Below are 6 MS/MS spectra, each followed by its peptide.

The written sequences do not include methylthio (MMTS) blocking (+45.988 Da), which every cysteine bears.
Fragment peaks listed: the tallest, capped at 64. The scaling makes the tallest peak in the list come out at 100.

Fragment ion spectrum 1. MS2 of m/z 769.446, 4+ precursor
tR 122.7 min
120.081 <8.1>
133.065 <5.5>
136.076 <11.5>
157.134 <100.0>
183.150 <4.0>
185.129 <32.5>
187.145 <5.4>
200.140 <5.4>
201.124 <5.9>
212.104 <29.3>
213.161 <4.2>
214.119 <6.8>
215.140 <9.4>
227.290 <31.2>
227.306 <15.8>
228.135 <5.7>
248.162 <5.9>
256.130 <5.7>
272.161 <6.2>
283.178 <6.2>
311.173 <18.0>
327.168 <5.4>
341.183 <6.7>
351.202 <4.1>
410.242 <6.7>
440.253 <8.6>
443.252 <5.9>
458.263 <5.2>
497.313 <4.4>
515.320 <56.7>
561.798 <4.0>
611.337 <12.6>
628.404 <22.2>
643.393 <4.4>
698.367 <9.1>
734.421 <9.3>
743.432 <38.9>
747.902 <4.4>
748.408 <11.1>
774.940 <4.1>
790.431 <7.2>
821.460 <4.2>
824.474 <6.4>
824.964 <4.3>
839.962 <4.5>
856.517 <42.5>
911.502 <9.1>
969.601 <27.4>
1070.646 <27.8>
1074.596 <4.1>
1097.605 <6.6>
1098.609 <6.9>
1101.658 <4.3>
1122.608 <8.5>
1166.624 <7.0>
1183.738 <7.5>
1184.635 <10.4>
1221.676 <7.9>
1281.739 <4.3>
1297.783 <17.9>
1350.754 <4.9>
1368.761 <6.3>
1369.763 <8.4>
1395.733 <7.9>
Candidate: AISSVPIHLSIYSPNVVNLTLIDLPGLTK (confident)
Cleavages seen: 16 of 28
Explained peaks: a2 (157.134), y5 (515.320), y8 (856.517), y7 (743.432), b2 (185.129), internal-PN (212.104), y10 (1070.646), y9 (969.601), y6 (628.404), internal-PNV (311.173), y12 (1297.783), imm Y (136.076), internal-LT (215.140), b5-H2O (440.253), b13 isotope (1369.763), y11 (1183.738), b15++ (790.431), internal-NV (214.119), b4-H2O (341.183), internal-PNVV (410.242), b13 (1368.761), b3 (272.161), internal-TLID (443.252), y4-NH3++ (201.124), y2 (248.162), internal-NL (228.135), internal-LT-CO (187.145), internal-NL-CO (200.140), b5 (458.263), b13-H2O (1350.754), b16++ (839.962), y5-H2O (497.313), b12 (1281.739)

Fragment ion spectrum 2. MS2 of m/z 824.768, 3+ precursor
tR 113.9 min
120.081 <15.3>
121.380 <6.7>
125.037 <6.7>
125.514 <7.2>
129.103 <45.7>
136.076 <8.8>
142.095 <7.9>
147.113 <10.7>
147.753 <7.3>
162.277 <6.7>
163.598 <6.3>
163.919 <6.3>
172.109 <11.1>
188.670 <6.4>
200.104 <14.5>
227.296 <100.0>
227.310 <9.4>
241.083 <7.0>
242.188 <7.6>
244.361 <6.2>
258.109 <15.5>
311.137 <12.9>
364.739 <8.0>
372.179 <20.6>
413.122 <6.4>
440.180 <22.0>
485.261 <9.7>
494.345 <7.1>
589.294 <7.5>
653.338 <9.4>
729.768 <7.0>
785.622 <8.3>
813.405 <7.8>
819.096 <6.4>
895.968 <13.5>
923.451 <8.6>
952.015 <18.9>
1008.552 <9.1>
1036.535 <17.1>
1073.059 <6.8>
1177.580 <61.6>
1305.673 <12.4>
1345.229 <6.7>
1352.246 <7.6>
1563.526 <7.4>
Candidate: QAQEIIEELLKPVDESQDFIK (probable)
Cleavages seen: 6 of 20
Explained peaks: y10 (1177.580), y1-H2O (129.103), b4-NH3 (440.180), internal-IEE (372.179), y16++ (952.015), b9-H2O (1036.535), imm F (120.081), b2 (200.104), b3-NH3 (311.137), y11 (1305.673), a2 (172.109), y1 (147.113), internal-EIIE (485.261), y11++ (653.338), y17++ (1008.552), b8-H2O (923.451), y2-H2O (242.188), y10++ (589.294), p-NH3+++ (819.096)

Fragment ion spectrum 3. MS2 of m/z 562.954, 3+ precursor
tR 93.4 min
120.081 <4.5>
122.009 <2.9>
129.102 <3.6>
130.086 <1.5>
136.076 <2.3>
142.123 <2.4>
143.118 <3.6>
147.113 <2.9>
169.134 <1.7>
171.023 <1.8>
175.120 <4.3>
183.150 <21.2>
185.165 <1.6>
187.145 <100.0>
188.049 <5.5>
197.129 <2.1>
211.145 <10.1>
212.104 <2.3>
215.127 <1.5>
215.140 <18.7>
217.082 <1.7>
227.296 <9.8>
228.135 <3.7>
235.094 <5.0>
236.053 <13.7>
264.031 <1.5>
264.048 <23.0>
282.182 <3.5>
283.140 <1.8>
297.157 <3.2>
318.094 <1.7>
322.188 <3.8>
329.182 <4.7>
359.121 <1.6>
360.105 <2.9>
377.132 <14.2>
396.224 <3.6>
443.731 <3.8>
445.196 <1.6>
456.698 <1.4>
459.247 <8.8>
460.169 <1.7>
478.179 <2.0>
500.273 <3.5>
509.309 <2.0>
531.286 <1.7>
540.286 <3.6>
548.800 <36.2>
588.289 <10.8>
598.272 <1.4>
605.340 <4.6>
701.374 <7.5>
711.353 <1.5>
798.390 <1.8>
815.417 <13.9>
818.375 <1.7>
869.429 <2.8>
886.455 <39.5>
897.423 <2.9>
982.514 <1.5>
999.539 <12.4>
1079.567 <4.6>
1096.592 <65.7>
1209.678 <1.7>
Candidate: TLNCLPIANIEHFR (confident)
Cleavages seen: 12 of 13
Explained peaks: a2 (187.145), y9 (1096.592), y7 (886.455), y9++ (548.800), internal-NC (264.048), internal-LP-CO (183.150), b2 (215.140), internal-LNC (377.132), y6 (815.417), internal-NC-CO (236.053), y8 (999.539), y4 (588.289), internal-LP (211.145), y3 (459.247), y5 (701.374), b3 (329.182), y9-NH3 (1079.567), y10++ (605.340), imm F (120.081), y1 (175.120), y2 (322.188), y7++ (443.731), internal-LN (228.135), internal-PIAN (396.224), y9-NH3++ (540.286), internal-PIA (282.182), y8++ (500.273), y7-NH3 (869.429), b2-H2O (197.129), b4 (478.179), internal-PIANI (509.309), y6-NH3 (798.390), y10 (1209.678), b4-H2O (460.169), y8-NH3 (982.514)

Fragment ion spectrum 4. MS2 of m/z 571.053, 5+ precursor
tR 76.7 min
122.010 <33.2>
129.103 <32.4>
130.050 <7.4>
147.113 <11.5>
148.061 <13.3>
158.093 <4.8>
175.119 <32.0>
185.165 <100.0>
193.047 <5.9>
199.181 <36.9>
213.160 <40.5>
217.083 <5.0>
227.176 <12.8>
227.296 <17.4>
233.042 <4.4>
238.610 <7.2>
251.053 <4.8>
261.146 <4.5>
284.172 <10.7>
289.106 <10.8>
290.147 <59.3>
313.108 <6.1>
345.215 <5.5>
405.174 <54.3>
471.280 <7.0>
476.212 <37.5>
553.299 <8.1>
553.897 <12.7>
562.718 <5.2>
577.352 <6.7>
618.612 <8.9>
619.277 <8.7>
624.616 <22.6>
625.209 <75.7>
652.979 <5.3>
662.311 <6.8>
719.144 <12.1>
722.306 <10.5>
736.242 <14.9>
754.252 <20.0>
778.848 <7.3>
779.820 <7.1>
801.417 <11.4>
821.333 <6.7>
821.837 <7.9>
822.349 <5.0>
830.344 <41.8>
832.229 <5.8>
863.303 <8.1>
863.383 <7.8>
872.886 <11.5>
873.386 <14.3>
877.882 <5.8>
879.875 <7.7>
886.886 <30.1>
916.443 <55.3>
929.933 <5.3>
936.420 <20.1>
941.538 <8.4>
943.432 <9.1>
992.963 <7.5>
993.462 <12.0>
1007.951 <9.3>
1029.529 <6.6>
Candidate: LVTDLTKVHKECCHGDLLECADDR (probable)
Cleavages seen: 9 of 23
Protein: Albumin (ALB, P02769)
Explained peaks: a2 (185.165), y5 (625.209), y2 (290.147), y3 (405.174), b2 (213.160), y4 (476.212), internal-LL-CO (199.181), y1 (175.119), b16+++ (624.616), b16++ (936.420), y6 (754.252), y6-H2O (736.242), internal-LL (227.176), b17++ isotope (993.462), b17++ (992.963), y4++ (238.610), b17+++ (662.311), y5++ (313.108), internal-TD (217.083), y1-NH3 (158.093)

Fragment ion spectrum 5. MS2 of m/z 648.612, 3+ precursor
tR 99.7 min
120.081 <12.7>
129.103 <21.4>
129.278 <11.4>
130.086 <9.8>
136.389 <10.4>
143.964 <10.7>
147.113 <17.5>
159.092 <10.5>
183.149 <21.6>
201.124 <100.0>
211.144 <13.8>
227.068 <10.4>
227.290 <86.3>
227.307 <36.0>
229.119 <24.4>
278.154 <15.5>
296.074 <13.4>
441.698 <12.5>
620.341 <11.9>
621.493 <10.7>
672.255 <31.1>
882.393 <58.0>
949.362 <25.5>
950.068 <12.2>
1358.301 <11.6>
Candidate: DLSLCHSM(+15.99)IPLGSCTMK (probable)
Cleavages seen: 6 of 16
Explained peaks: a2 (201.124), y8 (882.393), y6 (672.255), b8 (949.362), b2 (229.119), internal-IP-CO (183.149), y1-H2O (129.103), y1 (147.113), y2 (278.154), internal-IP (211.144), y8++ (441.698), y1-NH3 (130.086)

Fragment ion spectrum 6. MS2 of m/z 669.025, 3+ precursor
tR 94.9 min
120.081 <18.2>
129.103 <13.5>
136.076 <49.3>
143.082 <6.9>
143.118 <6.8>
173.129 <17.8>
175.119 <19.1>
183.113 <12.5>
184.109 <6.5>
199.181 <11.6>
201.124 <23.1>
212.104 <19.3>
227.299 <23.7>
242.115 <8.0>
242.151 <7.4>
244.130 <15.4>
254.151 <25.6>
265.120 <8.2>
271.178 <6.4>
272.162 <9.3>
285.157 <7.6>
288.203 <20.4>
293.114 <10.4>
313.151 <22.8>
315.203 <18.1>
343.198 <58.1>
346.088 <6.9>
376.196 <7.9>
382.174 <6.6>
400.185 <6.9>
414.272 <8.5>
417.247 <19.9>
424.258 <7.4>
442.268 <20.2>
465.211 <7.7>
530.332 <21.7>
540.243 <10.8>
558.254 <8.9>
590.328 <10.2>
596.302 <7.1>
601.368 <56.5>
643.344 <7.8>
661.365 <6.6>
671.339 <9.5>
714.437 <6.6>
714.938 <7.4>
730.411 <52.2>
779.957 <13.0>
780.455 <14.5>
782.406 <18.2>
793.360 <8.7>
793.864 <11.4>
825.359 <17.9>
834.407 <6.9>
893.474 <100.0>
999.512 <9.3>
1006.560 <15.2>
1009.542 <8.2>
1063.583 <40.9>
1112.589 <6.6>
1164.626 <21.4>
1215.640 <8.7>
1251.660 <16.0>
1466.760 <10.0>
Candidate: VTAAVPSGASTGIYEALELR (confident)
Cleavages seen: 16 of 19
Explained peaks: y7 (893.474), b4 (343.198), y5 (601.368), y6 (730.411), imm Y (136.076), y9 (1063.583), b3-H2O (254.151), b2 (201.124), internal-PSGA (313.151), y4 (530.332), y10 (1164.626), y2 (288.203), b5 (442.268), y3 (417.247), y1 (175.119), y15++ (782.406), a4 (315.203), a2 (173.129), y11 (1251.660), internal-TAA (244.130), y8 (1006.560), b2-H2O (183.113), internal-YE (293.114), y14 (1466.760), b12 (999.512), b3 (272.162), a5 (414.272), internal-YE-CO (265.120), internal-PSG (242.115), b5-H2O (424.258), internal-AAV (242.151), internal-PSGAS (400.185), internal-AA (143.082), b13 (1112.589), y2-NH3 (271.178)

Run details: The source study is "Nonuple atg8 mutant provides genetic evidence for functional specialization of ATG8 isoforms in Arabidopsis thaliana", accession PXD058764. Origin (species): Arabidopsis thaliana. The sample: strain: Col-0; material: seedlings, 7-day-old; extract: streptavidin pull-down of biotinylated proteins, on-bead trypsin digest. Digested with trypsin. Spectra were recorded on Orbitrap Exploris 480 using HCD fragmentation.